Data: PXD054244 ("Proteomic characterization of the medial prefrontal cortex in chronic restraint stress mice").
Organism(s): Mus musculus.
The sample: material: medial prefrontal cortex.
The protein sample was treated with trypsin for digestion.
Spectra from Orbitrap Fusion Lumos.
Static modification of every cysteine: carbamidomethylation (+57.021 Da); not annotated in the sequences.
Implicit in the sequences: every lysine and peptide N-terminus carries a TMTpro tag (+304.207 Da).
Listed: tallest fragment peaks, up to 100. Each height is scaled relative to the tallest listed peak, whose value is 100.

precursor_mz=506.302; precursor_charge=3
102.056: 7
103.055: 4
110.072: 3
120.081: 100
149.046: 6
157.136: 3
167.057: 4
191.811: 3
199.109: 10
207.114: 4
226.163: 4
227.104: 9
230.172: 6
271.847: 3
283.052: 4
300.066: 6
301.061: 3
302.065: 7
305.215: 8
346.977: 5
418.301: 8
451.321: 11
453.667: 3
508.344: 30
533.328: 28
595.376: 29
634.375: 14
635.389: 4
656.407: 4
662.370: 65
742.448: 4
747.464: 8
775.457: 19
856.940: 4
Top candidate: IDELFSGK
Probability correct: 99%
PTMs: only the fixed ones
Calculated monoisotopic mass: 1515.8794 Da
Explained intensity: 78%
Cleavages seen: 7 of 7
Protein: CD81 antigen (Cd81, P35762)
Position in protein: 194-201
Neutral mass: 1515.884 Da
Order taken from the database: none
Fragment assignments: {"immonium E": 102.06, "immonium F": 120.08, "y1^2": 226.16, "cleaved tag": 305.22, "b1": 418.30, "y1": 451.32, "y2": 508.34, "b2": 533.33, "y3": 595.38, "a3": 634.38, "b3": 662.37, "y4": 742.45, "a4": 747.46, "b4": 775.46}